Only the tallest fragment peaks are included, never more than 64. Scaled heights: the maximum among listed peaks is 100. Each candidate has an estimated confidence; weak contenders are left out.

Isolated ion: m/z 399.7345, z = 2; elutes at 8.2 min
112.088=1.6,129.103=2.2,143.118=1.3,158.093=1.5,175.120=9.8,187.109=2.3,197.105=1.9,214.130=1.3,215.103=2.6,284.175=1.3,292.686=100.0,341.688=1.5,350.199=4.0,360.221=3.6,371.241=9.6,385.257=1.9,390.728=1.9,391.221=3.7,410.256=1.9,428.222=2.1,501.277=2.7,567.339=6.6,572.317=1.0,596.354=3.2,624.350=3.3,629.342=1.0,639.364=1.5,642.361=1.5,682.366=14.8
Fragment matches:
112.088	imm R-NH3
158.093	y1-NH3
175.120	y1
187.109	a2
214.130	internal-GR
215.103	b2
284.175	y5-NH3++
292.686	y5++
341.688	y6-NH3++
350.199	y6++
371.241	y3
390.728	parent-H2O++
391.221	parent-NH3++
428.222	b4
567.339	y5-NH3
596.354	a6
624.350	b6
682.366	y6-NH3
Best candidate: VDGRPVR [95%]
Elemental formula: C33H59N13O10 | Monoisotopic mass: 797.4508 Da | Intensity explained: 89% | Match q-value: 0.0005 | Taxon: Nitratidesulfovibrio vulgaris | Termini: one end was not made by the enzyme

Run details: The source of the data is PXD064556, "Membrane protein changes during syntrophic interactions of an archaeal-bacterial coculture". Species listed for the study: Nitratidesulfovibrio vulgaris str. Hildenborough and Methanococcus maripaludis S2. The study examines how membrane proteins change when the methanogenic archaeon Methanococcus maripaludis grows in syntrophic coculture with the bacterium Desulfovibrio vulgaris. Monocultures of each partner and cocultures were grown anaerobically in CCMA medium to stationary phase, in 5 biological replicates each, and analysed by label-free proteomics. Sample details: material: whole cells; medium: CCMA medium, anaerobic, 37 °C; time: stationary phase. Cleavage enzyme: trypsin. Instrument and fragmentation method: Orbitrap Exploris 480, HCD.